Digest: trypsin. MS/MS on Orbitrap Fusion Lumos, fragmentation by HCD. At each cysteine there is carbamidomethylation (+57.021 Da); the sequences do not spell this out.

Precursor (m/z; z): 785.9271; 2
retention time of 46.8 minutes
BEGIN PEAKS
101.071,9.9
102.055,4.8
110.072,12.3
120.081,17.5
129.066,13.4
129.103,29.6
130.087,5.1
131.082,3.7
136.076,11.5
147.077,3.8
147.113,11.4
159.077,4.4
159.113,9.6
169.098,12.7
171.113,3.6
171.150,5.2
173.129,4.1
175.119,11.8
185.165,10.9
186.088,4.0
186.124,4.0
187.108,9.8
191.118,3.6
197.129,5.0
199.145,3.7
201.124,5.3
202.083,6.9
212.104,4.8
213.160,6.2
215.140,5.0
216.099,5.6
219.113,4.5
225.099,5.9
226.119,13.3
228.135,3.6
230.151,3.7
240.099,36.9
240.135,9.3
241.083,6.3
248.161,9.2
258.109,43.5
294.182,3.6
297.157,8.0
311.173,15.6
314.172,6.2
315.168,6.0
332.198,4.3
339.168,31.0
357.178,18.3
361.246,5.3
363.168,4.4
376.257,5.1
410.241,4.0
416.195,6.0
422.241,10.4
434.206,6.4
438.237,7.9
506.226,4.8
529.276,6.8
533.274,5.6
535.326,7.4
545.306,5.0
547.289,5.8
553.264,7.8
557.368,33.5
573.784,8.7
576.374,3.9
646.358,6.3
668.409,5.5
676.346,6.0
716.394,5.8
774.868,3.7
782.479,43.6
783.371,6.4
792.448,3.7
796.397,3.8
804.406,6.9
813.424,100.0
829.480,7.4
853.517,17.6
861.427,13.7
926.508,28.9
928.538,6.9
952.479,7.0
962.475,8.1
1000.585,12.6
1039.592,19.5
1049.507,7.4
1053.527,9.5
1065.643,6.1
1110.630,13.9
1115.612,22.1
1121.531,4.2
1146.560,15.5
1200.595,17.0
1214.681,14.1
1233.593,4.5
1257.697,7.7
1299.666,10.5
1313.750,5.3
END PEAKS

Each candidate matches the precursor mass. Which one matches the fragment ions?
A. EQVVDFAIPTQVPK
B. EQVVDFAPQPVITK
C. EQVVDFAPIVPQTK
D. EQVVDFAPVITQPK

The answer is B. Count the b and y ions that match: 9 for A, 12 for B, 10 for C and 9 for D.

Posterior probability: 0.99
Marked peaks: 782.479 is y7+; 258.109 is b2+; 240.099 is b2-H2O+; 557.368 is y5+; 339.168 is b3-H2O+; 129.103 is y1-H2O+; 1115.612 is y10+; 357.178 is b3+; 853.517 is y8+; 120.081 is imm(F); 1214.681 is y11+; 1000.585 is y9+; 147.113 is y1+; 422.241 is internal PQPV; 101.071 is imm(Q); 248.161 is y2+; 297.157 is internal APQ; 438.237 is b4-H2O+; 553.264 is b5-H2O+; 535.326 is internal PQPVI; 241.083 is b2-NH3+; 314.172 is internal VVD; 361.246 is y3+; 1313.750 is y12+; 130.087 is y1-NH3+; 102.055 is a1+; 230.151 is y2-H2O+
Likely interfering peptide: VSQFALLPQGQVER [z=2] - 175.119 is y1+; 187.108 is b2+; 315.168 is b3+; 533.274 is b5+; 646.358 is b6+; 813.424 is y7+; 926.508 is y8+; 1039.592 is y9+; 1110.630 is y10+; 1257.697 is y11+